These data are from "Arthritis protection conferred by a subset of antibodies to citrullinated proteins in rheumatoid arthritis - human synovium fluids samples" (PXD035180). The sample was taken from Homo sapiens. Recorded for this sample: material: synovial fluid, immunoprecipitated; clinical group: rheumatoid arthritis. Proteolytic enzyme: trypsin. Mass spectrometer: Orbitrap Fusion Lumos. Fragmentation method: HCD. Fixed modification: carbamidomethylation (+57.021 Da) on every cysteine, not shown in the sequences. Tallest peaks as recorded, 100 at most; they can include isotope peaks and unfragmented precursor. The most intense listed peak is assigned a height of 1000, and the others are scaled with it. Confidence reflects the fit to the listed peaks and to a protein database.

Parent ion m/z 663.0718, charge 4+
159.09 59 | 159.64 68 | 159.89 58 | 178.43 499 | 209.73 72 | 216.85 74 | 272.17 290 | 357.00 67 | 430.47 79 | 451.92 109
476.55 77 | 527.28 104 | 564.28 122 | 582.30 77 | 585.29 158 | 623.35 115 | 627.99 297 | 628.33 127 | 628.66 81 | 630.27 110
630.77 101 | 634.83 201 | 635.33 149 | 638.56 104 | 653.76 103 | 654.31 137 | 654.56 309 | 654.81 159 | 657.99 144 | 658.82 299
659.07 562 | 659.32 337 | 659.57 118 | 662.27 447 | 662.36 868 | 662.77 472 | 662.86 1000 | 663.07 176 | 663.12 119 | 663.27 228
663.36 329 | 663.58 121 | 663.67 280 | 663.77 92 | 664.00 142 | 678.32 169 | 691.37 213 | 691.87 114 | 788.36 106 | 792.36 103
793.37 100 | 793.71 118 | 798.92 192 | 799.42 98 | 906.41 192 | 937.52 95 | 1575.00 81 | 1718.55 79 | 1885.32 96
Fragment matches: y2 (272.17) | y4 (564.28) | b9^2+ (585.29) | b10^2+ (634.83) | b10^2+ 13C (635.33) | b16^3+ (657.99) | precursor-NH3^4+ (658.82) | precursor-NH3^4+ 13C (659.07) | precursor-NH3^4+ 13C2 (659.32) | precursor-NH3^4+ 13C3 (659.57) | precursor^4+ (663.07) | y5 (678.32) | b11^2+ (691.37) | b11^2+ 13C (691.87) | y6 (792.36) | b13^2+ (798.92) | b13^2+ 13C (799.42) | y7 (906.41)
Possible identities:
- RDQTIRFDHVITNM(+15.99)NNNYEPR, high, 90%
Modifications: oxidation on M14
Precursor error: +2.5 ppm
Matched intensity: 32%
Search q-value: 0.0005
Neutral mass: 2648.258 Da